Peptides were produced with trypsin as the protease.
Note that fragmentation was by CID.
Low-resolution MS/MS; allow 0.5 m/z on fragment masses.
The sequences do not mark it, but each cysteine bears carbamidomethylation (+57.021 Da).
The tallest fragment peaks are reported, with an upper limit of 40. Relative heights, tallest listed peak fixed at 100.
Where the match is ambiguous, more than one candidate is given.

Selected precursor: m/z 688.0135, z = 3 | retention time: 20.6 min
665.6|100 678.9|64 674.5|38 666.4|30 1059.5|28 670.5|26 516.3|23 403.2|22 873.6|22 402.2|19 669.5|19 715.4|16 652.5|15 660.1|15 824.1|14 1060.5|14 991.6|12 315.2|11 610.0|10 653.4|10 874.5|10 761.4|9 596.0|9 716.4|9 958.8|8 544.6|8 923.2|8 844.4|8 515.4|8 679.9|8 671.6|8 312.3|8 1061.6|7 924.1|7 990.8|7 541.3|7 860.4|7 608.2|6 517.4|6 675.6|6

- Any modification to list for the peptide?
  No, none.

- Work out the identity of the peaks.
  715.4 is y7, 844.4 is y8, 516.3 is b4, 541.3 is b9++, 610.0 is b10++, 674.5 is b11++, 824.1 is b14++, 873.6 is b15++, 923.2 is b16++, 958.8 is b17++, 665.6 is b11-H2O++, 517.4 is b4 iso1, 716.4 is y7 iso1

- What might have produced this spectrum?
  MVERHEIEGHEPMAVVAK, probability 99%

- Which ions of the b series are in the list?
  b4, b9, b10, b11, b14, b15, b16 and b17.

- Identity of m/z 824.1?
  At m/z 824.1: b14++, corresponding to the first 14 residues (MVERHEIEGHEPMA), charge 2+.

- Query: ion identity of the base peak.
  The peak at m/z 665.6 is b11-H2O++: the first 11 residues (MVERHEIEGHE), charge 2+ after loss of water.

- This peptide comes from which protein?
  Bacilliredoxin BrxB (brxB, P54534), residues 116 to 133.